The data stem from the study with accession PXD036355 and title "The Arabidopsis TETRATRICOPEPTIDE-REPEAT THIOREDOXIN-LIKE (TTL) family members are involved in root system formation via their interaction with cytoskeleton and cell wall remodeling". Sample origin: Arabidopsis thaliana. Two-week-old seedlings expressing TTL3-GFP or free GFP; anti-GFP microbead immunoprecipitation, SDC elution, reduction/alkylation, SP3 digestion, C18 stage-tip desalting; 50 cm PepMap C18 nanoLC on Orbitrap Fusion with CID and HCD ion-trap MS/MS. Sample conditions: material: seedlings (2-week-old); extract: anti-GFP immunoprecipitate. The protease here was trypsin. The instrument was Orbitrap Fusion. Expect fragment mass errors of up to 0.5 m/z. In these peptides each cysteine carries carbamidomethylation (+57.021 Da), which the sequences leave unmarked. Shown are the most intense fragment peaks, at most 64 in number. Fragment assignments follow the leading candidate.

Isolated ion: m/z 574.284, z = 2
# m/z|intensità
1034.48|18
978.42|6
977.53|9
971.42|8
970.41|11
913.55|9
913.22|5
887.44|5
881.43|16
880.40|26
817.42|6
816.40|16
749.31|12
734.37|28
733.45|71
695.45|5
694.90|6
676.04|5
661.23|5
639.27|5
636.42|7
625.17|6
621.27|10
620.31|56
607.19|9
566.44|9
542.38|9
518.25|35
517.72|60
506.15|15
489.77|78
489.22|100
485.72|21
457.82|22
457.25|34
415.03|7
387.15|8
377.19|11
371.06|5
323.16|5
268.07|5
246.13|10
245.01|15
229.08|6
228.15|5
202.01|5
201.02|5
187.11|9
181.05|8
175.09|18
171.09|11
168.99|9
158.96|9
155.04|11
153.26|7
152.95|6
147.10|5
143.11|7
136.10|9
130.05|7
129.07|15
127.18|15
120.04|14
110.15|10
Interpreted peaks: 175.09 [y1], 246.13 [y2], 377.19 [y3], 506.15 [y4], 620.31 [y5], 733.45 [y6], 880.40 [y7], 977.53 [y8], 1034.48 [y9], 517.72 [y9++], 171.09 [b2], 268.07 [b3], 228.15 [y2-H2O], 229.08 [y2-NH3], 143.11 [a2], 387.15 [a4], 489.22 [y8++ or y4-NH3], 621.27 [y5 13C], 734.37 [y6 13C], 881.43 [y7 13C], 978.42 [y8 13C]
Interpretation: IGPM[Oxidation]LNEMAR
Confidence: 0.99
Mods: oxidation on M4
Monoisotopic mass: 1146.5526 Da
Matched intensity: 50%
Backbone bonds with an ion: 9 of 9
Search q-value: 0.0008
Neutral mass: 1146.553 Da